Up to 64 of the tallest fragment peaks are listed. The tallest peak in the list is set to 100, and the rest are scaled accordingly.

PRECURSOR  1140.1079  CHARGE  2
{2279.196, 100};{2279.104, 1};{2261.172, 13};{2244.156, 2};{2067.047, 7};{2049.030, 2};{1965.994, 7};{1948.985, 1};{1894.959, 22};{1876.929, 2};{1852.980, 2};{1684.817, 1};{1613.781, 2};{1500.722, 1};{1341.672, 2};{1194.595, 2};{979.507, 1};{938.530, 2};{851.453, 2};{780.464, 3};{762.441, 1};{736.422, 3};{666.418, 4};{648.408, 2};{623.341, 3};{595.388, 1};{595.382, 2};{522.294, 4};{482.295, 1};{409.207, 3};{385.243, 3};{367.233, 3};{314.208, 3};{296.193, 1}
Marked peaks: y3 = 409.207; y4 = 522.294; y5 = 623.341; y6 = 736.422; y7 = 851.453; y8 = 979.507; y10 = 1194.595; y11 = 1341.672; y14 = 1613.781; y15 = 1684.817; y17 = 1894.959; y18 = 1965.994; y19 = 2067.047; b3 = 314.208; b4 = 385.243; b5 = 482.295; b6 = 595.382; b7 = 666.418; b8 = 780.464; b10 = 938.530; y17-18 = 1876.929; y18-17 = 1948.985; y19-18 = 2049.030; b3-18 = 296.193; b4-18 = 367.233; b7-18 = 648.408; b8-18 = 762.441; b18-18 = 1852.980; precursor = 2279.196
Top candidate: LVTAPLANGTFNTQDLTLFKD
Match confidence: near certain
Modifications: none; Monoisotopic mass: 2278.1845 Da; Specificity: one end was not made by the enzyme; Order taken from the database: L1-V2, G9-T10, N12-T13, F19-D21

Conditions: Organism(s): Chryseobacterium nematophagum. Recorded for this sample: material: culture supernatant (secreted proteins); genotype: wild type; time: overnight culture; extract: TCA precipitation. Protease used: trypsin. Mass spectrometer: timsTOF HT.